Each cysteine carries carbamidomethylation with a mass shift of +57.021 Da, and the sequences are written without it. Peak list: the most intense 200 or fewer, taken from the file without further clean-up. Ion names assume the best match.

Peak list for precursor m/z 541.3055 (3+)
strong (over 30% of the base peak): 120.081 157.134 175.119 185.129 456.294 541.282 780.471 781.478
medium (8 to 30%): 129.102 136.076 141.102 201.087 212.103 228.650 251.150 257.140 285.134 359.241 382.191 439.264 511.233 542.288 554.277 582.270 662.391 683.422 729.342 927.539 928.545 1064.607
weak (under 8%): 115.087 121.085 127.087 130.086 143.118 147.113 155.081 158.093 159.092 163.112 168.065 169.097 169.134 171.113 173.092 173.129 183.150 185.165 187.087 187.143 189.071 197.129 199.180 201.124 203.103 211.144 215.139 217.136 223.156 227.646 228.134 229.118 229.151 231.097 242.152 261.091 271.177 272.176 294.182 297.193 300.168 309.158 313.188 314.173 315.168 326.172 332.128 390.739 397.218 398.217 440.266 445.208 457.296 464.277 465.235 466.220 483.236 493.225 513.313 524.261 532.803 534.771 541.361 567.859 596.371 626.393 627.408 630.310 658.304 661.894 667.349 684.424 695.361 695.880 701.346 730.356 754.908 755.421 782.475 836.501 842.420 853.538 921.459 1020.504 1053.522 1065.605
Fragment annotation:
120.081  F immonium
121.085  F immonium isotope
127.087  internal-PG-CO
141.102  internal-PA-CO
143.118  internal-GL-CO
155.081  internal-PG
157.134  a2
158.093  y1-NH3
169.097  internal-PA
171.113  internal-GL
173.092  internal-AE-CO
175.119  y1
183.150  internal-LP-CO
185.129  b2
201.087  internal-AE
211.144  internal-LP
212.103  internal-PGG
223.156  internal-LH-CO
228.134  internal-GGL
228.650  y4++
229.151  y4++ isotope
251.150  internal-LH
257.140  internal-HF-CO
261.091  internal-EM
271.177  y2-NH3
285.134  internal-HF
314.173  b3
332.128  internal-AEM
359.241  y3
382.191  internal-MLH
390.739  y8++
398.217  internal-LHF
439.264  y4-NH3
440.266  y4-NH3 isotope
445.208  b4
456.294  y4
457.296  y4 isotope
464.277  y9++
511.233  internal-EMLH
532.803  y10++
626.393  y6
683.422  y7
684.424  y7 isotope
695.361  b6
754.908  y14++
780.471  y8
781.478  y8 isotope
782.475  y8 2nd isotope
842.420  b7
921.459  b8-H2O
927.539  y9
928.545  y9 isotope
1053.522  b10
1064.607  y10
1065.605  y10 isotope
Rank 1: IAEMLHFPGGLPALR
Match probability: 90%
Modified residues: none
Theoretical neutral mass: 1620.8810 Da
Intensity explained: 65%
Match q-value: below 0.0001
Taxon: Myxococcus xanthus
Order not fixed by the main ion series: A13-L14

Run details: The sample originates from Myxococcus xanthus DK 1622. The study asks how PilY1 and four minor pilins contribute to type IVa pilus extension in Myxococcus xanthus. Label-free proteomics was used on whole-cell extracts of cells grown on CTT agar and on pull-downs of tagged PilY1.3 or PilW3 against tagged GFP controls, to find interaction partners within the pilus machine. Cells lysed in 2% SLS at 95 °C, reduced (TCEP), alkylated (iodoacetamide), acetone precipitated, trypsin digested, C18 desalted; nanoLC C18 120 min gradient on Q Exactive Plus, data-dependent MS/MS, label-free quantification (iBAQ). Experimental condition: strain: DK1622 derivative. Digestion of the proteins employed trypsin.